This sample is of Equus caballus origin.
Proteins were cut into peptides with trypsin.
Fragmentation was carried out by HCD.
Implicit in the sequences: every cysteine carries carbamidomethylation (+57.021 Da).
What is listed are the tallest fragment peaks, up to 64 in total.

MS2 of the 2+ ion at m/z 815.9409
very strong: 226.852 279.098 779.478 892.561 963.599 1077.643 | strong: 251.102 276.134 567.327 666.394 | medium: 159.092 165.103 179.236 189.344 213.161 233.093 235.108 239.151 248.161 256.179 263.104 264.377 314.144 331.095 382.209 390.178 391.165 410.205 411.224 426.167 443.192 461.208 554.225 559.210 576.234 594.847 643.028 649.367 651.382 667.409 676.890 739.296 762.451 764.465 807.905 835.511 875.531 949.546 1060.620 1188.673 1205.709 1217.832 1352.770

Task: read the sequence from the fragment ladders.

Neutral mass 1629.867 Da (precursor m/z 815.9409, 2+).

Series: y; read from: C-terminus; start: water plus a proton (19.018):
y2 248.161: +229.143 = possibly K + T
y3 411.224: +163.063 = Y
y4 567.327: +156.103 = R
y5 666.394: +99.067 = V
y6 779.478: +113.084 = L/I
y7 892.561: +113.083 = L/I
y8 963.599: +71.038 = A
y9 1077.643: +114.044 = N
y10 1205.709: +128.066 = Q
y11 1352.770: +147.061 = F
Gap from the last y ion to MH+: 278.10 = possibly D + Y, or F + M

b ladder (N-terminus first), start = proton (1.007):
b2 279.098: +278.091 = possibly D + Y, or F + M, or M + M(+15.99)
b3 426.167: +147.069 = F
b4 554.225: +128.058 = Q

These steps get as far as (278.091 Da)FQNALLVRY(229.143 Da), leaving the gaps open. Read L as L or I.

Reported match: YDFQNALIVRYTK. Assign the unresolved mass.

YD weighs 278.090, for the gap of 278.091.
TK weighs 229.143, for the gap of 229.143.
The peptide's calculated mass is 1629.851 Da.

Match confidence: 90%
Ions assigned: {"internal IV": 213.161, "internal DF-CO": 235.108, "y(2)": 248.161, "a(2)": 251.102, "internal VR": 256.179, "internal DF": 263.104, "internal FQ": 276.134, "b(2)": 279.098, "internal QNA": 314.144, "internal FQN": 390.178, "y(3)": 411.224, "b(3)": 426.167, "b(4)": 554.225, "y(4)": 567.327, "y(10)-NH3²⁺": 594.847, "y(5)-NH3": 649.367, "y(5)": 666.394, "y(11)²⁺": 676.890, "y(6)-NH3": 762.451, "y(6)": 779.478, "y(7)-NH3": 875.531, "y(7)": 892.561, "y(8)": 963.599, "y(9)-NH3": 1060.620, "y(9)": 1077.643, "y(10)-NH3": 1188.673, "y(10)": 1205.709, "y(11)": 1352.770}